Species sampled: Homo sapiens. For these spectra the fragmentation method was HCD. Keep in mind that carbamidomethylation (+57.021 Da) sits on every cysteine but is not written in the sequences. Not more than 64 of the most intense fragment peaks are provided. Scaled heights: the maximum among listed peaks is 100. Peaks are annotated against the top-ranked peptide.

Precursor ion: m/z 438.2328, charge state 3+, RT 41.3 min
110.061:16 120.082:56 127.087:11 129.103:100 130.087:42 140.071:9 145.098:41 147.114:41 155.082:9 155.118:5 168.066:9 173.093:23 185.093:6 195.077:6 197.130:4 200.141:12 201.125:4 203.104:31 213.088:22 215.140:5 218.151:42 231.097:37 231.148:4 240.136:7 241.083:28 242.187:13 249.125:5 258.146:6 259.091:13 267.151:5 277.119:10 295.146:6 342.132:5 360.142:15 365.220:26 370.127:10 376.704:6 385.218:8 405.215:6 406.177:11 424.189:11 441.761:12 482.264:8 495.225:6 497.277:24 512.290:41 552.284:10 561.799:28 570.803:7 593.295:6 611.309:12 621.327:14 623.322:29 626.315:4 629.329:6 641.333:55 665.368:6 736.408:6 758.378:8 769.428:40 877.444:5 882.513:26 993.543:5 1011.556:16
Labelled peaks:
y1 +K	147.11
y2 +A	218.15
y3 +F	365.22
y4 +F	512.29
y5 +E	641.33
y6 +K	769.43
y6++	385.22
y7 +L	882.51
y7++	441.76
y8 +E	1011.56
y9++ +E	570.80
y10++ +T	621.33
b2 +AT	173.09
y1-H2O	129.10
y1-NH3	130.09
y2-H2O	200.14
y2-NH3	201.13
y5-H2O	623.32
y6-NH3++	376.70
y8-H2O	993.54
y8-H2O++	497.28
y9-H2O++	561.80
b2-H2O	155.08
a2	145.10
internal-TE-CO	203.10
internal-TE-H2O	213.09
internal-TE	231.10
internal-KE-H2O	240.14
internal-LK	242.19
internal-EF-CO	249.13
internal-KE	258.15
internal-FF-CO	267.15
internal-EF	277.12
internal-FF	295.15
internal-TEE-H2O	342.13
internal-TEE	360.14
internal-KEF	405.22
internal-EFF-H2O	406.18
internal-EFF	424.19
internal-EFFA	495.23
internal-KEFF	552.28
immonium F	120.08
Peptide: ATEELKEFFAK, secure
Calculated mass: 1311.6711 Da
Matched intensity: 83%
Backbone bonds with an ion: 10 of 10
Organism: Homo sapiens
Precursor neutral mass: 1311.677 Da
Residues whose order the peaks leave open: none